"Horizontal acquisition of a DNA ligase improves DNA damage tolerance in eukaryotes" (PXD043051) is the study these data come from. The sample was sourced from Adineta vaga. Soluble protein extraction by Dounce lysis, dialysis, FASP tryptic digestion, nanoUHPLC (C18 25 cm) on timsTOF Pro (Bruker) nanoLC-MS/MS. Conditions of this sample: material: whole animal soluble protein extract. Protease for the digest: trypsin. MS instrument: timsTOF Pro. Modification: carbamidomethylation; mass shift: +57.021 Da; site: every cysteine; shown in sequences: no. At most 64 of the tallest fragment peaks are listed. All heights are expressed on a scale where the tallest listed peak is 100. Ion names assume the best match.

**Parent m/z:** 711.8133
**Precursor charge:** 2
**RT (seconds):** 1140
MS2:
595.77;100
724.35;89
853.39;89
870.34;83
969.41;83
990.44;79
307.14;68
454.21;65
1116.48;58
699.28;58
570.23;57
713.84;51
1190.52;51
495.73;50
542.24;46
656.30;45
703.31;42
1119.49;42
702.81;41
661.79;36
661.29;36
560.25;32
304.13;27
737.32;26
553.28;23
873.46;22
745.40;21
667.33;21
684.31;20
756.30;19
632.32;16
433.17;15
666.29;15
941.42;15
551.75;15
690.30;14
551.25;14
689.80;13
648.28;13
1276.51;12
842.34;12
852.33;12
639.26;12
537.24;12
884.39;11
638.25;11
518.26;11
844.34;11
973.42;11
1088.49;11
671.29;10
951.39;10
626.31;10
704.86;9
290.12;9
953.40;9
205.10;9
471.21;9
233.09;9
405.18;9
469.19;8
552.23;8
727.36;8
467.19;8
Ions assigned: a2 at 205.10, b2 at 233.09, y2-NH3 at 290.12, b3 at 304.13, y2 at 307.14, a4 at 405.18, b4 at 433.17, y3 at 454.21, internal AEHE at 467.19, y8(2+) at 495.73, a5 at 542.24, y9-H2O(2+) at 551.25, y9-H2O(2+)+i at 551.75, b5-H2O at 552.23, y4 at 553.28, y9(2+) at 560.25, b5 at 570.23, y10(2+) at 595.77, y11(2+) at 661.29, y11(2+)+i at 661.79, y5 at 667.33, a6 at 671.29, b6 at 699.28, precursor-H2O(2+) at 702.81, precursor-NH3(2+) at 703.31, y6 at 724.35, b7 at 756.30, a8 at 842.34, b8-H2O at 852.33, y7 at 853.39, b8 at 870.34, a9 at 941.42, b9-H2O at 951.39, b9 at 969.41, y8-NH3 at 973.42, y8 at 990.44, a10 at 1088.49, b10 at 1116.48, y9 at 1119.49, y10 at 1190.52, b11 at 1276.51
Likeliest peptide: TMAEHEGNVFCK (confidence 0.99)
PTMs: only the fixed ones
Precursor error: +3.7 ppm
Matched intensity: 80%
Backbone bonds with an ion: 11 of 11
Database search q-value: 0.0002
Neutral mass: 1421.612 Da
Order not fixed by the main ion series: none